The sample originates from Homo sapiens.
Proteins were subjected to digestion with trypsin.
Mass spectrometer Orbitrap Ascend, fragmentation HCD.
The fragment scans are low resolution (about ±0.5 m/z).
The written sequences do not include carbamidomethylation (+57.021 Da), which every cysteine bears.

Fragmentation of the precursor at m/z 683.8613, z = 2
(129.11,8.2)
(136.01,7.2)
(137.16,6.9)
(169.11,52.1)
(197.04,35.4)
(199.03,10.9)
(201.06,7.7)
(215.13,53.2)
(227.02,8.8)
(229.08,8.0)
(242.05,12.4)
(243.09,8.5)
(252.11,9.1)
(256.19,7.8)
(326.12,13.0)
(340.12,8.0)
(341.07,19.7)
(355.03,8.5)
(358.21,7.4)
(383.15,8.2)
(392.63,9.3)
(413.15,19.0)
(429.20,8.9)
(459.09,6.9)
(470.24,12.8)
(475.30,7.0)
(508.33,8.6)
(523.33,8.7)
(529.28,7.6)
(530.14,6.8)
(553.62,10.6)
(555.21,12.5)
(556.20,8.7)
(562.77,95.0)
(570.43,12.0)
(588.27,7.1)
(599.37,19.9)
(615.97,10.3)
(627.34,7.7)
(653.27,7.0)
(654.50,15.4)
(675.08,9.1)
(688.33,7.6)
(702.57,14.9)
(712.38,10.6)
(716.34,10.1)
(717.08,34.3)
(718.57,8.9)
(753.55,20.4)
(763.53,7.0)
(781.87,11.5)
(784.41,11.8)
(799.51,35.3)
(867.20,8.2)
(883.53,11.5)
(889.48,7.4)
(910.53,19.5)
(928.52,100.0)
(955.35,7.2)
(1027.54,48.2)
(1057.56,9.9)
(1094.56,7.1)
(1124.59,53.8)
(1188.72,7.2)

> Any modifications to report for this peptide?
Affirmative: a heavy SILAC label on K12.

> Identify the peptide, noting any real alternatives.
EIPVESIEEVSK[+8.0142]
ID confidence: confident
Could also be: -

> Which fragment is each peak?
215.13 (a2), 242.05 (y2), 340.12 (b3), 341.07 (y3), 470.24 (y4), 562.77 (y10²⁺), 599.37 (y5), 627.34 (a6), 675.08 (prec-H2O²⁺), 712.38 (y6), 799.51 (y7), 910.53 (y8-H2O), 928.52 (y8), 1027.54 (y9), 1124.59 (y10)

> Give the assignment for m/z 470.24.
That's y4 at m/z 470.24, in other words the last 4 residues (EVSK), charge 1+.

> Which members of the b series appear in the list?
b3.

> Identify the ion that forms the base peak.
At m/z 928.52: y8, corresponding to the last 8 residues (ESIEEVSK), charge 1+.

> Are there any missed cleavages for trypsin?
No site was missed.